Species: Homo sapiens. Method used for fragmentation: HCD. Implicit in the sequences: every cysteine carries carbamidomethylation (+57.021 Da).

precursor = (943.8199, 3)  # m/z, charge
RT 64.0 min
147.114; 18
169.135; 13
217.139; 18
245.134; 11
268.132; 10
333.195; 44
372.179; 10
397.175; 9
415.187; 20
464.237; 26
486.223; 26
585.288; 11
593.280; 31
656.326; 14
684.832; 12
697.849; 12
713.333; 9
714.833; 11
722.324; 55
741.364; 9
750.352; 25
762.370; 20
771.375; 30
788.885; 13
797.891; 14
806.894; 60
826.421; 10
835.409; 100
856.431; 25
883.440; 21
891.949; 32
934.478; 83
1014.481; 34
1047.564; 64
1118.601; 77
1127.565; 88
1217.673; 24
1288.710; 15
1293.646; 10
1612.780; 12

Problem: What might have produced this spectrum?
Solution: LMGIEFHGELPSTEAVALVLEEMWK
Conf.: very high
Runners-up: none close

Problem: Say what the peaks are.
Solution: [(147.114, "y1"), (333.195, "y2"), (464.237, "y3"), (593.280, "y4"), (722.324, "y5"), (835.409, "y6"), (934.478, "y7"), (1047.564, "y8"), (1118.601, "y9"), (1217.673, "y10"), (1288.710, "y11"), (245.134, "b2"), (1014.481, "b9"), (1127.565, "b10"), (656.326, "b12++"), (771.375, "b14++"), (1612.780, "b15"), (806.894, "b15++"), (856.431, "b16++"), (891.949, "b17++"), (1293.646, "b12-H2O"), (697.849, "b13-H2O++"), (762.370, "b14-H2O++"), (797.891, "b15-H2O++"), (217.139, "a2"), (372.179, "internal LEE"), (415.187, "internal PSTE"), (486.223, "internal PSTEA")]